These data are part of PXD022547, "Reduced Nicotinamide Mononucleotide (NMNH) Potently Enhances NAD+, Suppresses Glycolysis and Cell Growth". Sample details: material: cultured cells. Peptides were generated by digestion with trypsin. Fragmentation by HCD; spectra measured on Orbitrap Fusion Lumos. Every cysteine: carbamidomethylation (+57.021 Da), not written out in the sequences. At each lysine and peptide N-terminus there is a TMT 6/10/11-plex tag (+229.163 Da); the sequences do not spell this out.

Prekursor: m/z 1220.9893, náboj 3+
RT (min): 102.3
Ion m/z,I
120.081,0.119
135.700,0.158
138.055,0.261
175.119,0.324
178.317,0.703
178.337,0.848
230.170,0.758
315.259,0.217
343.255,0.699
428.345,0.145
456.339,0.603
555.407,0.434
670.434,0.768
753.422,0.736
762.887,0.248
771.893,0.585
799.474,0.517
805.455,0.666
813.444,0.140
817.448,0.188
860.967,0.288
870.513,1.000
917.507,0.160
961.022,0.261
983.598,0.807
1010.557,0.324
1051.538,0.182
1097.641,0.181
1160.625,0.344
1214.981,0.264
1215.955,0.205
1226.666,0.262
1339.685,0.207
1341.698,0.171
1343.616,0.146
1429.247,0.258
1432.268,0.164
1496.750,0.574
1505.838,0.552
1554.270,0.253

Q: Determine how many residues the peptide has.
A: 28 amino acid residues.

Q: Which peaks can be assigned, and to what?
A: 175.119 is y1 +R; 805.455 is y6; 1505.838 is y10; 753.422 is y10²⁺; 817.448 is y11²⁺ +Q; 860.967 is y12²⁺ +S; 917.507 is y13²⁺ +L; 961.022 is y14²⁺ +S; 1010.557 is y15²⁺ +V; 1160.625 is y18²⁺ +NSV; 1339.685 is y21²⁺ +NED; 343.255 is b1 +L; 456.339 is b2 +I; 555.407 is b3 +V; 670.434 is b4 +D; 799.474 is b5 +E; 870.513 is b6 +A; 983.598 is b7 +I; 1097.641 is b8 +N; 1341.698 is b10 +ED; 315.259 is a1; 428.345 is a2; 1214.981 is parent-H2O³⁺; 120.081 is imm(F); 230.170 is tag ion

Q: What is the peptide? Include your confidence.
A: LIVDEAINEDNSVVSLSQPKMDELQLFR - 0.99

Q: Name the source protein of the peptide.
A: Transitional endoplasmic reticulum ATPase (VCP, P55072), residues 26 to 53.

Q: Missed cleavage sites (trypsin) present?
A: The chain stayed uncut after K20, which makes 1.